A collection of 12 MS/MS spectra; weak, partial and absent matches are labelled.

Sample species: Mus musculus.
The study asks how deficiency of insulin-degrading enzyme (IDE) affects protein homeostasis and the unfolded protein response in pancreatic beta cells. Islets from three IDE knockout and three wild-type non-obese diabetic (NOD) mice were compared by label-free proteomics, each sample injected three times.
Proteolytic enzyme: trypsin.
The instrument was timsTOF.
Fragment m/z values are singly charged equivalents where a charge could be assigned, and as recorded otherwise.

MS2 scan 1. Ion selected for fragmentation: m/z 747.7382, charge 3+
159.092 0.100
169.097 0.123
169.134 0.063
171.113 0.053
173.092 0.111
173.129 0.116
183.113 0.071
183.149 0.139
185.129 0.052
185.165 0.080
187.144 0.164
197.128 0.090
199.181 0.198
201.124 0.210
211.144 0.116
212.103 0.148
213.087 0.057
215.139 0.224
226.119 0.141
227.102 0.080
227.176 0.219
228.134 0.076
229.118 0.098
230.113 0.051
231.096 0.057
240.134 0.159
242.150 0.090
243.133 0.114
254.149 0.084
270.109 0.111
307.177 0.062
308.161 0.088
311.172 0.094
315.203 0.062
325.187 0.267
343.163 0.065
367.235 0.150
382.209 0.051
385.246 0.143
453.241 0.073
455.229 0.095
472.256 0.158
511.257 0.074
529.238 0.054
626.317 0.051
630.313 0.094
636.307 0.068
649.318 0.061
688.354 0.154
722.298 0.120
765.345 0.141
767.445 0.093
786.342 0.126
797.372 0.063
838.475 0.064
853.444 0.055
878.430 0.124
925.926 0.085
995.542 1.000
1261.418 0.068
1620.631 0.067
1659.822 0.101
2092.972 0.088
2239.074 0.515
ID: LLILEPDKQEALIESLC[Carbamidomethyl]EK [very likely, 85%]
Molecular formula: C99H169N23O33S | Bond coverage: 5 of 18 | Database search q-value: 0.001 | Species: Mus musculus | Measured neutral mass: 2240.193 Da
Identified fragments:
b_2+ 227.18
a_2+ 199.18
y_6+ 765.35
y_7+ 878.43
y_14+ 1659.82
y_5+ 636.31

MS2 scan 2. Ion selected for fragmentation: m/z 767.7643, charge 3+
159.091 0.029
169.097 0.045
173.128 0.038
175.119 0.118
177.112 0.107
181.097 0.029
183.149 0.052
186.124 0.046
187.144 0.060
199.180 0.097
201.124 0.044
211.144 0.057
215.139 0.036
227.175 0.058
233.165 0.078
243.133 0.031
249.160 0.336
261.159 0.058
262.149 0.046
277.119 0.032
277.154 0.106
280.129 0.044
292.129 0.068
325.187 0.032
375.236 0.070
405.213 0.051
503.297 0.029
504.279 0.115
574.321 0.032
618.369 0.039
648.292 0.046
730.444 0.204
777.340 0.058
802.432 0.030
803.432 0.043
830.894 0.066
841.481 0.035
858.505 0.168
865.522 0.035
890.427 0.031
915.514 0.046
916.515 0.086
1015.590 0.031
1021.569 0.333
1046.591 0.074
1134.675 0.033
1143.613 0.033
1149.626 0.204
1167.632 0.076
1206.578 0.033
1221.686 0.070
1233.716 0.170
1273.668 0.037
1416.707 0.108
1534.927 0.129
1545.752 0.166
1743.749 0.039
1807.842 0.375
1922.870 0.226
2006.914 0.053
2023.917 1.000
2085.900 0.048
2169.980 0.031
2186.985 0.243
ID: LLQK[Carbamidomethyl]PLDSQSIYQLIEISR [toss-up, 40%] / LLQKPLD[Carbamidomethyl]SQSIYQLIEISR [long shot, 25%] / [Carbamidomethyl]-LLQKPLDSQSIYQLIEISR [long shot, 5%]
Measured neutral mass: 2300.271 Da
Identified fragments for the leading candidate:
y_8+ 1021.57
y_6+ 730.44
b_10-H2O+ 1149.63
y_7+ 858.51
y_1+ 175.12
y_4+ 504.28
a_2+ 199.18
b_10+ 1167.63
y_3+ 375.24
y_10+ 1221.69
b_2+ 227.18
internal IYQ 405.21
y_2+ 262.15
b_7+ 865.52
y_7-NH3+ 841.48

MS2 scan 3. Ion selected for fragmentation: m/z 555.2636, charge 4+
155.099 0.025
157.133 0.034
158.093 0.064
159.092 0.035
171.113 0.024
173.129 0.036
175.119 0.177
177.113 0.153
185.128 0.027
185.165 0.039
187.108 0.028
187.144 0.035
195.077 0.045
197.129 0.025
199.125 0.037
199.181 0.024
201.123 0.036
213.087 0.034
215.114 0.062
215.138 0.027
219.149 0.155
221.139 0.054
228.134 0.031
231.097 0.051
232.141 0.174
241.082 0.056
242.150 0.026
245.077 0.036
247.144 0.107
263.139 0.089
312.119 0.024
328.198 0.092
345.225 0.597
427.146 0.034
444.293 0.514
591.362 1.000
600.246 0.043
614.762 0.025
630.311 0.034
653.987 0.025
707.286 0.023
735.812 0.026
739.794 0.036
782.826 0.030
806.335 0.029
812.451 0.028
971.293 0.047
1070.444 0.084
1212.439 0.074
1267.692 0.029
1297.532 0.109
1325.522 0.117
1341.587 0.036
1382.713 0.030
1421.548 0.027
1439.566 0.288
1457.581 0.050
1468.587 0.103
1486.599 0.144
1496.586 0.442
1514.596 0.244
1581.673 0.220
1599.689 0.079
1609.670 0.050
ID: EEADEYVDIGALNGIFVLGR with a calcium ion in place of two protons (+37.947 Da); the site is not settled [toss-up, 40%]
Measured neutral mass: 2217.025 Da
Identified fragments:
y_5+ 591.36
y_3+ 345.23
y_4+ 444.29
b_14-H2O+ 1496.59
b_13-H2O+ 1439.57
b_14+ 1514.60
y_1+ 175.12
y_2+ 232.14
internal FV-CO 219.15
a_14+ 1486.60
b_12-H2O+ 1325.52
internal FV 247.14
y_3-NH3+ 328.20
internal YV 263.14
b_11-H2O+ 1212.44
y_1-NH3+ 158.09
y_2-NH3+ 215.11
b_2-H2O+ 241.08
a_2+ 231.10
b_15-H2O+ 1609.67
b_13+ 1457.58
b_8-H2O+ 971.29
internal DE 245.08
b_4-H2O+ 427.15
internal AL-CO 157.13
internal LN 228.13
y_13+ 1382.71
internal AL 185.13
internal IGA 242.15
b_3-H2O+ 312.12
internal IG 171.11

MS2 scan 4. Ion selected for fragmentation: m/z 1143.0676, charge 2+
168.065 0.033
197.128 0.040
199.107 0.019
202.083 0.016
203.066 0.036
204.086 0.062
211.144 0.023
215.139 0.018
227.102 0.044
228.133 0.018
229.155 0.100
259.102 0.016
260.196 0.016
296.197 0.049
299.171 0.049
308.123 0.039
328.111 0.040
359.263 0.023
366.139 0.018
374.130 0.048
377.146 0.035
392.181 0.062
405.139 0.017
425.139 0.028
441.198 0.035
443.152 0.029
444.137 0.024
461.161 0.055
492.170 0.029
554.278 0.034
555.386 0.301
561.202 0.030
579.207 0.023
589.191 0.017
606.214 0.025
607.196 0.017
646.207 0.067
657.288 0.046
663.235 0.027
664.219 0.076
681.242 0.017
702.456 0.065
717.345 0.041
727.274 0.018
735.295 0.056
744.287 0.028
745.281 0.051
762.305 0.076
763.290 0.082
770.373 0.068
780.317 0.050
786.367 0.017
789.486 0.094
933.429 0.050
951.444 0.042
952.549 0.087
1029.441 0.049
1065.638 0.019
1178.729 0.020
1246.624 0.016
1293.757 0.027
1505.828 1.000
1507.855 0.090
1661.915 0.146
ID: SDGNSYGVPDDLLYSFPVVIK [near certain, 99%]
Molecular formula: C105H157N23O34 | Bond coverage: 15 of 20 | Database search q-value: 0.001 | Species: Mus musculus | Measured neutral mass: 2284.121 Da
Identified fragments:
y_13+ 1505.83
y_5+ 555.39
y_15+ 1661.92
y_7+ 789.49
y_8+ 952.55
b_8-NH3+ 763.29
b_8-H2O+ 762.31
b_7-NH3+ 664.22
y_6+ 702.46
b_5+ 461.16
b_8+ 780.32
internal PVV 296.20
b_4+ 374.13
internal PDDLLY 717.35
internal PDD 328.11
internal VP 197.13
internal SYG 308.12
b_2+ 203.07
internal PDDL 441.20
internal PDDLL 554.28
b_5-H2O+ 443.15
b_7-H2O+ 663.24
y_11+ 1293.76
b_6-H2O+ 606.21
b_5-NH3+ 444.14
y_3+ 359.26
y_10+ 1178.73
y_9+ 1065.64
b_7+ 681.24
b_6-NH3+ 607.20
internal NS 202.08
internal GNS 259.10
y_2+ 260.20

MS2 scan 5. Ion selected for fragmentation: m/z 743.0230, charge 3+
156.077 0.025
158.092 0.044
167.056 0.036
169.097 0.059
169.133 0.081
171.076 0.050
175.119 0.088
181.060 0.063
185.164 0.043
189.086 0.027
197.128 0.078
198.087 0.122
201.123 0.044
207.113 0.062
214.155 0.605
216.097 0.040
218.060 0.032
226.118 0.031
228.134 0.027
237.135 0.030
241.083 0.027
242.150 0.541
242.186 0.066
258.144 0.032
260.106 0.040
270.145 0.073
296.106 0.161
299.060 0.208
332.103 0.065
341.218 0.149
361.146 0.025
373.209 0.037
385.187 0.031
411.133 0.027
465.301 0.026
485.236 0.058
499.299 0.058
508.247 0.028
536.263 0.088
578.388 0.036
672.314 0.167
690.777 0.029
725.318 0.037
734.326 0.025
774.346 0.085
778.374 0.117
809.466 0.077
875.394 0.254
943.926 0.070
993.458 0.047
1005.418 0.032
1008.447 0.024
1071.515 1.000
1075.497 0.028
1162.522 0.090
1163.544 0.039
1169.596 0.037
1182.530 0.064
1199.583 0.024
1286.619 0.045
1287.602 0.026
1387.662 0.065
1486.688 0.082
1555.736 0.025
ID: [Carbamidomethyl]-LAVC[Carbamidomethyl]GNPATSQPVTSSNHSSR [likely, 70%]
Measured neutral mass: 2226.047 Da
Identified fragments:
y_10+ 1071.52
a_2+ 214.16
b_2+ 242.15
y_8+ 875.39
b_6+ 672.31
b_3+ 341.22
internal SQ-H2O 198.09
y_15++ 778.37
y_10++ 536.26
y_1+ 175.12
y_7+ 774.35
internal PV-CO 169.13
internal PV 197.13
internal PAT 270.15
y_18++ 943.93
internal C[Carbamidomethyl]GN 332.10
y_13+ 1387.66
internal PA 169.10
internal PATSQ 485.24
internal TS-H2O 171.08
y_19++ 993.46
y_12+ 1286.62
internal VT 201.12
y_1-NH3+ 158.09
internal SQ 216.10
internal VC[Carbamidomethyl] 260.11
internal C[Carbamidomethyl]G 218.06
internal QP 226.12
internal TS 189.09
y_15+ 1555.74
y_11+ 1199.58

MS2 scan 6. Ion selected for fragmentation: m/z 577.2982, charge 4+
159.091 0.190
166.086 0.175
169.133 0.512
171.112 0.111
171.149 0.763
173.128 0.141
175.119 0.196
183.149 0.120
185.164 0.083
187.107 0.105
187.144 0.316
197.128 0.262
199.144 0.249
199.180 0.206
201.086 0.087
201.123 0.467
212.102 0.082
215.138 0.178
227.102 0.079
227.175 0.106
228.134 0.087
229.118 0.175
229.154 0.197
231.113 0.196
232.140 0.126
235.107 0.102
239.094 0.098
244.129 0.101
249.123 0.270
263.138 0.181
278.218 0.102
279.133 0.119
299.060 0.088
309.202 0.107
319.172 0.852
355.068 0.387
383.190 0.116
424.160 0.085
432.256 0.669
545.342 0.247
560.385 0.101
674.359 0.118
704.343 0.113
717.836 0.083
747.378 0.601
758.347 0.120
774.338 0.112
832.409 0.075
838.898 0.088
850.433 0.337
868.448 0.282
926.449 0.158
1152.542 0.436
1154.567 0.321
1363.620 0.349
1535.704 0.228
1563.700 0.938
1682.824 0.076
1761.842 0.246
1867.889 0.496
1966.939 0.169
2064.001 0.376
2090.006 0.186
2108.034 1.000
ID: VVPVADIITPNQFEAELLSGR, carrying a calcium ion in place of two protons (+37.947 Da) at an undetermined site [toss-up, 40%]
Measured neutral mass: 2305.164 Da
Identified fragments:
y_19+ 2108.03
y_3+ 319.17
a_2+ 171.15
y_4+ 432.26
b_2+ 199.14
y_5+ 545.34
b_16+ 1761.84
y_1+ 175.12
y_19-H2O+ 2090.01
y_2+ 232.14
internal PVAD 383.19

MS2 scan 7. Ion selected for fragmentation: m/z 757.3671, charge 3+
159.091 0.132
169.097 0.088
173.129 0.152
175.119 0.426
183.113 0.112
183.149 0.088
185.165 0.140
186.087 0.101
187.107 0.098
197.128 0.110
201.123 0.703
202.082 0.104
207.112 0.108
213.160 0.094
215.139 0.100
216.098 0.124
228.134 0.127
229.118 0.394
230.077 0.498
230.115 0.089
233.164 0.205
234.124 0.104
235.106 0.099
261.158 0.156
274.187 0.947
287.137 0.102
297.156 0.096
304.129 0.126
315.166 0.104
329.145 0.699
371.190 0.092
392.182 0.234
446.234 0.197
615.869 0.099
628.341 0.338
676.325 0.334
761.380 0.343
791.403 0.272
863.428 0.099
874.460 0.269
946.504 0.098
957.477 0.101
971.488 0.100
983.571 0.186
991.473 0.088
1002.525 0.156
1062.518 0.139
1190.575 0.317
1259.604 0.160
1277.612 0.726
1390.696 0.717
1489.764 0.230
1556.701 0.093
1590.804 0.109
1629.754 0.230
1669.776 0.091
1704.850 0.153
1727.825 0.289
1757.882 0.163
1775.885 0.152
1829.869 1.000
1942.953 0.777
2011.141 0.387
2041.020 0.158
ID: unknown
Measured neutral mass: 2269.079 Da

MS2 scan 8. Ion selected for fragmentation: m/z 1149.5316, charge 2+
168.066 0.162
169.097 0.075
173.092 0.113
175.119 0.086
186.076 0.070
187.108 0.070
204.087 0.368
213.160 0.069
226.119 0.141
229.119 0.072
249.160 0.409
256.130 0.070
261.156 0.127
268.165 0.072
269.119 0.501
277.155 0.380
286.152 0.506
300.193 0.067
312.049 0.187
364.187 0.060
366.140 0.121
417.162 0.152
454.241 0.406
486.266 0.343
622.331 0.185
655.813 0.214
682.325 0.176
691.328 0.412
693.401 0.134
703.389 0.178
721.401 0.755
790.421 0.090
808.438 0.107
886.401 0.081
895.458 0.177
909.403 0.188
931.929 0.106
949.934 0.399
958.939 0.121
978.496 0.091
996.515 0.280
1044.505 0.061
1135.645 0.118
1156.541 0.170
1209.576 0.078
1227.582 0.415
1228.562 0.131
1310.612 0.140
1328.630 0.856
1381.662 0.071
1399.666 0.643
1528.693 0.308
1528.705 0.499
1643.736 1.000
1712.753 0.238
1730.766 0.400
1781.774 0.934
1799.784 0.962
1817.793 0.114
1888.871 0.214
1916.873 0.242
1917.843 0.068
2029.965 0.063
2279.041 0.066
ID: ERPAPAVSSTC[Carbamidomethyl]ATAEDSSVLYS [near certain, 99%]
Molecular formula: C95H152N26O38S | Bond coverage: 17 of 21 | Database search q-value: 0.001 | Species: Mus musculus | Measured neutral mass: 2297.049 Da
Identified fragments:
b_16+ 1643.74
b_18-H2O+ 1799.78
b_13+ 1328.63
b_7+ 721.40
b_14+ 1399.67
b_2+ 286.15
b_15+ 1528.71
b_12+ 1227.58
b_14-H2O++ 691.33
internal LY-CO 249.16
b_4+ 454.24
b_17+ 1730.77
b_19-H2O++ 949.93
internal LY 277.16
b_10+ 996.52
b_19+ 1916.87
b_17-H2O+ 1712.75
b_13-H2O++ 655.81
a_19+ 1888.87
b_18++ 909.40
b_6+ 622.33
b_7-H2O+ 703.39
b_9+ 895.46
b_11+ 1156.54
internal TAED 417.16
b_13-H2O+ 1310.61
b_19++ 958.94
b_18+ 1817.79
internal AT 173.09
b_8+ 808.44
b_10-H2O+ 978.50
b_8-H2O+ 790.42
b_12-H2O+ 1209.58
internal PA 169.10
internal PAV 268.17
b_14-H2O+ 1381.66
internal VS 187.11
internal VL 213.16
internal SVL 300.19
b_20+ 2029.97
y_3-H2O+ 364.19

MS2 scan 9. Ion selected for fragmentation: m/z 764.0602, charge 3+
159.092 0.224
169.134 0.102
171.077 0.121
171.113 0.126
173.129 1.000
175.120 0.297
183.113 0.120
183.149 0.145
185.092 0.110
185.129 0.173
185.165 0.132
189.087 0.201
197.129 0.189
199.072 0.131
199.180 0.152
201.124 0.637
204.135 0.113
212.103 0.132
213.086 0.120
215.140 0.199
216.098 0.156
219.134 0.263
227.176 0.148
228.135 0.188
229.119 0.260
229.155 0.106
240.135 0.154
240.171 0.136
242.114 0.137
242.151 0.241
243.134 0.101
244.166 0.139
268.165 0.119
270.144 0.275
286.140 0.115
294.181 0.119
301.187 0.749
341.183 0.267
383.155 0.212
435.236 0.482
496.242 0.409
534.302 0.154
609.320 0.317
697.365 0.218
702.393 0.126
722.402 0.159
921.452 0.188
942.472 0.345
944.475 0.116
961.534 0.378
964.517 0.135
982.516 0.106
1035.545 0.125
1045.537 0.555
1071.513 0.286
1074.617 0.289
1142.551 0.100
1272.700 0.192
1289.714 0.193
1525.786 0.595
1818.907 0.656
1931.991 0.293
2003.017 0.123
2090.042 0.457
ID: none found
Measured neutral mass: 2289.159 Da

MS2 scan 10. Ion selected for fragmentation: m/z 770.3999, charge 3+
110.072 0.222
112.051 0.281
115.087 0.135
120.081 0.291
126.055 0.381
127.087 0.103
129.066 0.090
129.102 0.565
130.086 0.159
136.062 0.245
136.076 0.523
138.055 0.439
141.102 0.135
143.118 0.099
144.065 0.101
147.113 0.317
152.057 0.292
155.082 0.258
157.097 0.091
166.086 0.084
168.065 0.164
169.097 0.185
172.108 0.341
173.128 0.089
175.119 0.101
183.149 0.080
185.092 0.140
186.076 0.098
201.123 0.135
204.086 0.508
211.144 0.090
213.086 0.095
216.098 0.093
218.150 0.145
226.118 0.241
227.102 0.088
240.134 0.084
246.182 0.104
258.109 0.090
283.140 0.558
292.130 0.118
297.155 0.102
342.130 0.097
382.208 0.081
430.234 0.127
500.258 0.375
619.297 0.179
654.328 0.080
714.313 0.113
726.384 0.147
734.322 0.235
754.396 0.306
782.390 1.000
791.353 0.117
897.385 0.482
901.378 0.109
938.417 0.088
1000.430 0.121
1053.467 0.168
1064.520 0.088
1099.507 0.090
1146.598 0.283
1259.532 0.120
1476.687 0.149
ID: [Carbamidomethyl]-RGAGTPGQPGQVSQQELDTVVK [long shot, 35%]
Measured neutral mass: 2308.178 Da
Identified fragments:
b_8+ 782.39
y_1-H2O+ 129.10
b_5+ 500.26
y_1+ 147.11
a_8+ 754.40
y_10+ 1146.60
y_1-NH3+ 130.09
y_2+ 246.18
y_3++ 173.13
b_11+ 1064.52
b_7+ 654.33

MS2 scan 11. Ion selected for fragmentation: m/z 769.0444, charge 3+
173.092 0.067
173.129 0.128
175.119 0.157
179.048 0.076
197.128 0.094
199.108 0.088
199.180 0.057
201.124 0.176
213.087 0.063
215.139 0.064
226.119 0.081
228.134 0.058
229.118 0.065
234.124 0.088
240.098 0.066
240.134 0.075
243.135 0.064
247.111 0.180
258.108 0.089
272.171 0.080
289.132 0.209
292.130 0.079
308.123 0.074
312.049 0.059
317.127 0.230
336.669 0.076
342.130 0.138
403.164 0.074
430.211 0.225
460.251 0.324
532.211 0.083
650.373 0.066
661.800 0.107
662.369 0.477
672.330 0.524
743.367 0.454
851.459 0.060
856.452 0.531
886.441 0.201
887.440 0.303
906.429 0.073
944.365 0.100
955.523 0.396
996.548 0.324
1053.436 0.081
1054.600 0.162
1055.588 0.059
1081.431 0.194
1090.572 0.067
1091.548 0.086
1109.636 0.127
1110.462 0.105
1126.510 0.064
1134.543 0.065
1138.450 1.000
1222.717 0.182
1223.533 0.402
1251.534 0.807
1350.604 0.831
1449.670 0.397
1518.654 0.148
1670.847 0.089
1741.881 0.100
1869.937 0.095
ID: SGYQQAASEHGLVVIAPDTSPR plus a sodium ion in place of a proton (+21.982 Da), site not determined [very likely, 90%]
Species: Mus musculus | Measured neutral mass: 2304.111 Da
Identified fragments:
b_11+ 1138.45
b_13+ 1350.60
b_12+ 1251.53
y_8+ 856.45
y_6+ 672.33
y_7+ 743.37
a_12+ 1223.53
b_14+ 1449.67
y_9+ 955.52
y_4+ 460.25
b_10+ 1081.43
y_1+ 175.12
a_11+ 1110.46
b_9+ 944.37
y_17+ 1741.88
y_18+ 1869.94
y_16+ 1670.85
b_10-H2O++ 532.21
a_10+ 1053.44
y_2+ 272.17
internal YQ 292.13
y_6++ 336.67
b_3+ 308.12
internal PD 213.09

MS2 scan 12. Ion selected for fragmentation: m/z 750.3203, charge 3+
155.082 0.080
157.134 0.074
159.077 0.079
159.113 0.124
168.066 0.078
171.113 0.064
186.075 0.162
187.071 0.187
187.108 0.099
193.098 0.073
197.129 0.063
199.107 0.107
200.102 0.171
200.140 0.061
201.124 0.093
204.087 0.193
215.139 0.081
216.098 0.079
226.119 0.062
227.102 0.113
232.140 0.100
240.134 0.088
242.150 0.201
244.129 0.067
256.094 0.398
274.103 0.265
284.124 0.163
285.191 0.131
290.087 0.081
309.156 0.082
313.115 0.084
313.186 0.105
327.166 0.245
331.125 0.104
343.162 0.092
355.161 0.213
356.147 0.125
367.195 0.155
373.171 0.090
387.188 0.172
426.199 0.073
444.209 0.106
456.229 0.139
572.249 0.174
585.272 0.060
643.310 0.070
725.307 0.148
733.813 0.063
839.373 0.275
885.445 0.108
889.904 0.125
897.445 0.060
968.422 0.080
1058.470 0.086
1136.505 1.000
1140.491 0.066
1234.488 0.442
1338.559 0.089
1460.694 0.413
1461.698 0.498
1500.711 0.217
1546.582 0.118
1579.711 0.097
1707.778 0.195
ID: ADSVAGAIQSDPAEGS[Phospho]QESHGR [very likely, 95%]
Molecular formula: C86H138N29O40P | Bond coverage: 8 of 21 | Species: Mus musculus | Measured neutral mass: 2247.939 Da
Identified fragments:
y_11-H3PO4+ 1136.51
y_11+ 1234.49
b_3-H2O+ 256.09
y_8-H3PO4+ 839.37
b_3+ 274.10
b_4-H2O+ 355.16
internal IQ 242.15
y_17-H3PO4+ 1707.78
b_2+ 187.07
internal AGA 200.10
internal DPA 284.12
y_4+ 456.23
y_18-H3PO4++ 889.90
internal SV-CO 159.11
y_14-H2O+ 1546.58
b_5+ 444.21
internal AIQ 313.19
internal QSD 331.13
y_2+ 232.14
internal SV 187.11
y_15-H3PO4+ 1579.71
b_4+ 373.17
y_13-H3PO4+ 1338.56
internal QSD-H2O 313.12
y_9-H3PO4+ 968.42
internal QS 216.10
a_2+ 159.08
b_5-H2O+ 426.20
internal VA 171.11
y_14-H3PO4++ 733.81
y_5+ 585.27